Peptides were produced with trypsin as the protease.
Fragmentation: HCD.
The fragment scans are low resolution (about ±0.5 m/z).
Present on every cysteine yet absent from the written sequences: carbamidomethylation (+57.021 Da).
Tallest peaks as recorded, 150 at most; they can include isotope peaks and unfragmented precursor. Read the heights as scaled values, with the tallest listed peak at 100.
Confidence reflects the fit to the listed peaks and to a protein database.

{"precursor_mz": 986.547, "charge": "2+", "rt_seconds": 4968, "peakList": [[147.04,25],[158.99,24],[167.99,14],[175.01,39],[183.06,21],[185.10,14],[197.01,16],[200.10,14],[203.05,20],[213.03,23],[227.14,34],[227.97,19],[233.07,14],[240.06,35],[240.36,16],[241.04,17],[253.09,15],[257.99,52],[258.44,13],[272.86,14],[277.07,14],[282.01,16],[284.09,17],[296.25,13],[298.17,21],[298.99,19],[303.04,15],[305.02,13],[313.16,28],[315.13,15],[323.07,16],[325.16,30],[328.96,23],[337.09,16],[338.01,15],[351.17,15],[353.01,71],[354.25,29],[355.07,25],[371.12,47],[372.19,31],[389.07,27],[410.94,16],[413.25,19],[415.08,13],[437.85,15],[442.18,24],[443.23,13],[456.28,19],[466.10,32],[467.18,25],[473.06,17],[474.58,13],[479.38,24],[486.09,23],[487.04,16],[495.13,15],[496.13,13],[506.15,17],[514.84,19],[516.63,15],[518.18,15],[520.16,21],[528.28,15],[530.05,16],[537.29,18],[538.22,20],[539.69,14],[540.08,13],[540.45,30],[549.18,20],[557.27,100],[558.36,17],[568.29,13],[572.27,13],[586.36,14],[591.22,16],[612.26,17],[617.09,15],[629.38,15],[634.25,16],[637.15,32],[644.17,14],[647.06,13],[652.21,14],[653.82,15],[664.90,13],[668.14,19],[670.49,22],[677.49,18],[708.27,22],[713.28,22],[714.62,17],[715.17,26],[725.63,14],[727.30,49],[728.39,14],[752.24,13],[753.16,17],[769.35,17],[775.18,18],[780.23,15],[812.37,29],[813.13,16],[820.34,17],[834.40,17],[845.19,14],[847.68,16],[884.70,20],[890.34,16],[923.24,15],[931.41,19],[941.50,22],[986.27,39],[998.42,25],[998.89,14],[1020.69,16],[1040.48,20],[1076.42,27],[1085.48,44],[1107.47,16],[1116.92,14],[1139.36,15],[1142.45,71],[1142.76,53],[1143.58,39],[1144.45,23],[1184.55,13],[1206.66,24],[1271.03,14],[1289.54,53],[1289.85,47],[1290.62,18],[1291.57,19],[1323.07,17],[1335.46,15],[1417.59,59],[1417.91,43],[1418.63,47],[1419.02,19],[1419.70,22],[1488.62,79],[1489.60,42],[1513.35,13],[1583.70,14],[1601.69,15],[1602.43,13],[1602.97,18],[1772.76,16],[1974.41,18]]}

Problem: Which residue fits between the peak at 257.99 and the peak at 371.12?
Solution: For a gap of 113.13, the match is leucine or isoleucine (L/I), with residue mass 113.08.

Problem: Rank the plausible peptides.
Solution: EQLLAQFGSGTLGLPALTR
Confidence in the match: firm

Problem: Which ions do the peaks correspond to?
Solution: 175.01 = y1, 389.07 = y3, 557.27 = y5, 670.49 = y6, 727.30 = y7, 941.50 = y9, 998.42 = y10, 1085.48 = y11, 1142.45 = y12, 1289.54 = y13, 1417.59 = y14, 1488.62 = y15, 1601.69 = y16, 257.99 = b2, 371.12 = b3, 1583.70 = b16, 442.18 = y4-H2O, 240.06 = b2-H2O, 353.01 = b3-H2O, 466.10 = b4-H2O, 537.29 = b5-H2O, 538.22 = b5-NH3, 812.37 = b7-H2O, 558.36 = y5 iso1, 728.39 = y7 iso1, 1489.60 = y15 iso1

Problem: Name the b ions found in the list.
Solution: b2, b3 and b16.

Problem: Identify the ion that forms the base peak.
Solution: The ion y5 accounts for m/z 557.27: the last 5 residues (PALTR), charge 1+.

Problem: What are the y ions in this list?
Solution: y1, y3, y5, y6, y7, y9, y10, y11, y12, y13, y14, y15 and y16.